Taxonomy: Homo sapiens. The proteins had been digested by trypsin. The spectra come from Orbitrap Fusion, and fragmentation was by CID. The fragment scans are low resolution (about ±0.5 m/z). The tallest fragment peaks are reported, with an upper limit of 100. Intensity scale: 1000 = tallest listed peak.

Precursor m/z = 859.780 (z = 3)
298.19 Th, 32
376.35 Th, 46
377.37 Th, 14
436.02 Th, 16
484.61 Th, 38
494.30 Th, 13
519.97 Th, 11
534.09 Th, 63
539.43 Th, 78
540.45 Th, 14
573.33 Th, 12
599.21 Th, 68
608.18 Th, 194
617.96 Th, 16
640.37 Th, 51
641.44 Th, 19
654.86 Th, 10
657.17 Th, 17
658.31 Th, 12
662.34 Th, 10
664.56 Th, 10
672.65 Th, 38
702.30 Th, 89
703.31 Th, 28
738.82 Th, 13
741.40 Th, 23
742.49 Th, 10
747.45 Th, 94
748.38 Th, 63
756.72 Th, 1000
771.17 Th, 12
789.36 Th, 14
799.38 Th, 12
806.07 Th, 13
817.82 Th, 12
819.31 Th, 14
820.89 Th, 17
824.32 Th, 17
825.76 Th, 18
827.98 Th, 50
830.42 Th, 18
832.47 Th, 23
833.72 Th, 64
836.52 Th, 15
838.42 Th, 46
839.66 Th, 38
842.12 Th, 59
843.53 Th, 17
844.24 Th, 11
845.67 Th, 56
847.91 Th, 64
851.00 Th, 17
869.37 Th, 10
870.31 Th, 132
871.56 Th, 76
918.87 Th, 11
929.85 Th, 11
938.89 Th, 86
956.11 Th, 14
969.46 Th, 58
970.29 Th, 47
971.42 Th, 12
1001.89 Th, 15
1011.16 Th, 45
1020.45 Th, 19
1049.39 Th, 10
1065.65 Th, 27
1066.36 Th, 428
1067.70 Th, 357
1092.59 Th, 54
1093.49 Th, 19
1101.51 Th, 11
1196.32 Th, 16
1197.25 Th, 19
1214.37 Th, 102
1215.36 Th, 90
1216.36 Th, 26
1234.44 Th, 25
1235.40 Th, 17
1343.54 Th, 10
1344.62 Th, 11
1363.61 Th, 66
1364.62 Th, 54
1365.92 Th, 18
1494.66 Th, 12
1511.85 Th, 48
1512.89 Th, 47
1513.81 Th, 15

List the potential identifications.
[TMT6plex]-GGTQEPAPVPAEPFDNTTYK[TMT6plex] [secure]

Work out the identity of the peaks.
376.35: y1; 377.37: y1 M+1; 539.43: y2; 540.45: y2 M+1; 608.18: y8²⁺; 640.37: y3; 641.44: y3 M+1; 702.30: b5; 703.31: b5 M+1; 741.40: y4; 742.49: y4 M+1; 747.45: y11-H2O²⁺; 756.72: y11²⁺; 838.42: y5-NH3; 870.31: b7; 938.89: y15²⁺; 969.46: b17²⁺; 1066.36: b9; 1092.59: b19-H2O²⁺; 1214.37: y8; 1215.36: y8 M+1; 1234.44: b11; 1235.40: b11 M+1; 1363.61: b12; 1364.62: b12 M+1; 1511.85: y11; 1512.89: y11 M+1

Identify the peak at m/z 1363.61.
It is b12 at m/z 1363.61: the first 12 residues (GGTQEPAPVPAE), charge 1+.

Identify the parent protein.
Isoform 2 of NADH dehydrogenase [ubiquinone] flavoprotein 3, mitochondrial (NDUFV3, P56181-2), residues 418 to 437.

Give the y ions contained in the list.
y1, y2, y3, y4, y8, y11 and y15.